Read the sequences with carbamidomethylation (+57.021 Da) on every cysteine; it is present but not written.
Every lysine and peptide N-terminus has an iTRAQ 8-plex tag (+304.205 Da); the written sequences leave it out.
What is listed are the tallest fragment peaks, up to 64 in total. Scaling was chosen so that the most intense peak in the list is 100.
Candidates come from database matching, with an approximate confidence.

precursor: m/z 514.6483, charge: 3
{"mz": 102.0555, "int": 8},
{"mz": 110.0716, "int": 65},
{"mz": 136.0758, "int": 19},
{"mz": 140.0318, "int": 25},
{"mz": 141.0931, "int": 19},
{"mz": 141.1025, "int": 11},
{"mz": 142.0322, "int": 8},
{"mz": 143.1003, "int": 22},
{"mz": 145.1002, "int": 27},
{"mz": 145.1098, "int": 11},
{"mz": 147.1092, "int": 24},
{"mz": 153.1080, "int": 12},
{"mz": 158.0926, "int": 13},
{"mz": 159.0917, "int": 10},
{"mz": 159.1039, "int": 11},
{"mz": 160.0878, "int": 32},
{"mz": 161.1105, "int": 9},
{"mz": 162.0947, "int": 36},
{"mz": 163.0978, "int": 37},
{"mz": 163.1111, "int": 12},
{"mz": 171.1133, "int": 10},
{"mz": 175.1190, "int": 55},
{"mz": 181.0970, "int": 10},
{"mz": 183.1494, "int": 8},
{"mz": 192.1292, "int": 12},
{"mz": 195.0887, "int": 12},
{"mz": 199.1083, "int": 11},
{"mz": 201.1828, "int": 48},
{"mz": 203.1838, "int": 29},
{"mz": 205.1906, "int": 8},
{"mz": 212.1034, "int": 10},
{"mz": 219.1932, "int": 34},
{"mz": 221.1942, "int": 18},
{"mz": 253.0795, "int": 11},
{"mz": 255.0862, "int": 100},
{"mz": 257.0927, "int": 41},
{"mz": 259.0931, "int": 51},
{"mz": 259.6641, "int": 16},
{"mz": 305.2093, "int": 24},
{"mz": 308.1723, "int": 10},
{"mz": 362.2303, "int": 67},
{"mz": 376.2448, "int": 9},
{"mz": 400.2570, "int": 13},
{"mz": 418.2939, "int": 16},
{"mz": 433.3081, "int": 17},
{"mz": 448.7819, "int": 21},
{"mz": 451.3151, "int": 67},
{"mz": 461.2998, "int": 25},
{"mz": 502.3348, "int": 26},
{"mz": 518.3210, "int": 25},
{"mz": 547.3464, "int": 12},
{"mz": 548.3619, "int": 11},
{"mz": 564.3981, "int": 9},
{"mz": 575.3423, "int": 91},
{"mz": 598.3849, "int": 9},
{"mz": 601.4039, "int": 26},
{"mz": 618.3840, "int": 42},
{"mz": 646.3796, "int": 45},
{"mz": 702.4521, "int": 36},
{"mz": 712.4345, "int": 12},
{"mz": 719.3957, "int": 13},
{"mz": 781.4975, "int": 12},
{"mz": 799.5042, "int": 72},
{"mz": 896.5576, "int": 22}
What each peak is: 175.1190 -> y1, 502.3348 -> y4, 601.4039 -> y5, 702.4521 -> y6, 799.5042 -> y7, 400.2570 -> y7 2+, 896.5576 -> y8, 448.7819 -> y8 2+, 362.2303 -> b1, 461.2998 -> b2, 518.3210 -> b3, 575.3423 -> b4, 646.3796 -> b5, 158.0926 -> y1-NH3, 781.4975 -> y7-H2O, 433.3081 -> a2, 547.3464 -> a4, 618.3840 -> a5
Best candidate: GVGGAPPTVTLLR
P(correct): 99%
Modified residues: only the fixed ones
Elemental formula: C62[13C]7H120N19[15N]O19
Calculated mass: 1540.9244 Da
Mass error: -0.8 ppm
Intensity explained: 38%
Organism: Homo sapiens
Measured neutral mass: 1540.923 Da

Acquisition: The sample analysed here came from Homo sapiens. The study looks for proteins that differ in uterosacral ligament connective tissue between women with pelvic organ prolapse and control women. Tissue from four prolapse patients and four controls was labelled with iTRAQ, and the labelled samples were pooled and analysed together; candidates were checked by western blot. The sample: material: uterosacral ligament connective tissue. Digested with trypsin. MS/MS acquired on Q Exactive.